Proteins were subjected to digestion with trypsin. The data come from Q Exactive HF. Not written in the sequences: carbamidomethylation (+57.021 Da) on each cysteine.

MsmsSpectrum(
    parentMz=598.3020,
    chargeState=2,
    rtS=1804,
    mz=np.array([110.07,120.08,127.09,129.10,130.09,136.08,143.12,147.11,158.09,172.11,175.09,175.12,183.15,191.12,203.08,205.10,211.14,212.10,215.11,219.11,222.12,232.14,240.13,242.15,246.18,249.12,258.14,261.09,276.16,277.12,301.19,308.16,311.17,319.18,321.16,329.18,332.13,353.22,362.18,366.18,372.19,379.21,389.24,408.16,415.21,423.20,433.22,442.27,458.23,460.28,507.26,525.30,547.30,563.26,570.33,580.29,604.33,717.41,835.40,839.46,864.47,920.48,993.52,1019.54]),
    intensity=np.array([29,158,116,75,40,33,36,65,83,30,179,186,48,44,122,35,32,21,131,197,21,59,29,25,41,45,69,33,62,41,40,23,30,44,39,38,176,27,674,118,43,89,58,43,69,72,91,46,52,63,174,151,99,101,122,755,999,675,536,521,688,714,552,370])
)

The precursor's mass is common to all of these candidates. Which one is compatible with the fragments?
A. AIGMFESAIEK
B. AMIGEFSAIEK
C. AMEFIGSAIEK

C. The matched b and y ions number 6 for A, 7 for B and 11 for C.

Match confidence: 99%
What each peak is:
147.11: y1+
276.16: y2+
389.24: y3+
460.28: y4+
547.30: y5+
604.33: y6+
717.41: y7+
864.47: y8+
993.52: y9+
203.08: b2+
332.13: b3+
129.10: y1-H2O+
130.09: y1-NH3+
258.14: y2-H2O+
442.27: y4-H2O+
175.09: a2+
329.18: int. IGSA
408.16: int. MEF
120.08: F immonium